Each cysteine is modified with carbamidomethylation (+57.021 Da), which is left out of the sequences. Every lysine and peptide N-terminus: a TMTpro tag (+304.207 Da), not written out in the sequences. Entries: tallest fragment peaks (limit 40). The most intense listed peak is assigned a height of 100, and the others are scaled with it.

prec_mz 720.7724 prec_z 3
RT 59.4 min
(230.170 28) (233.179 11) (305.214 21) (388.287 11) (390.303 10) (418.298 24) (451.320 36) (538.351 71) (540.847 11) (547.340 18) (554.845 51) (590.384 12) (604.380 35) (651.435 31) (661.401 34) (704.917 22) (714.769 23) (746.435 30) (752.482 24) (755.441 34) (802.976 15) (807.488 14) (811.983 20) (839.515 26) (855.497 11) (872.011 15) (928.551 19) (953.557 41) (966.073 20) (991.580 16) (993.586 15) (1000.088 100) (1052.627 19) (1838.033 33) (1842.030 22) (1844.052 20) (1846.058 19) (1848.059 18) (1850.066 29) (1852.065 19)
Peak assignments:
305.214 → tag ion
390.303 → a1
418.298 → b1
451.320 → y1
538.351 → y2
547.340 → b2
554.845 → b4²⁺
604.380 → b5²⁺
651.435 → y3
661.401 → b6²⁺
704.917 → b7²⁺
714.769 → precursor-H2O³⁺
746.435 → b8-H2O²⁺
752.482 → y4
755.441 → b8²⁺
802.976 → b9-H2O²⁺
807.488 → y9²⁺
811.983 → b9²⁺
839.515 → y5
855.497 → b10²⁺
872.011 → y10²⁺
953.557 → y6
1052.627 → y7
Proposed peptide: LEKEVNSTISK
Confidence: 99%
Calculated monoisotopic mass: 2159.2983 Da
Bond coverage: 9 of 10
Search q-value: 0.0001
Protein: Putative actin-binding protein (Bd0697, Q6MPZ1)
Neutral mass: 2159.295 Da

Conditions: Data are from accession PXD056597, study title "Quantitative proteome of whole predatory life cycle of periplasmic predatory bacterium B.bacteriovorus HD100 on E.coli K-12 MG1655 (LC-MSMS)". Organism of origin: Bdellovibrio bacteriovorus HD100. Sample details: strain: HD100 and K-12 MG1655; material: cell pellet; genotype: wild type; medium: Ca/HEPES buffer. Proteolytic enzyme: trypsin. The mass spectrometer was Orbitrap Fusion Lumos.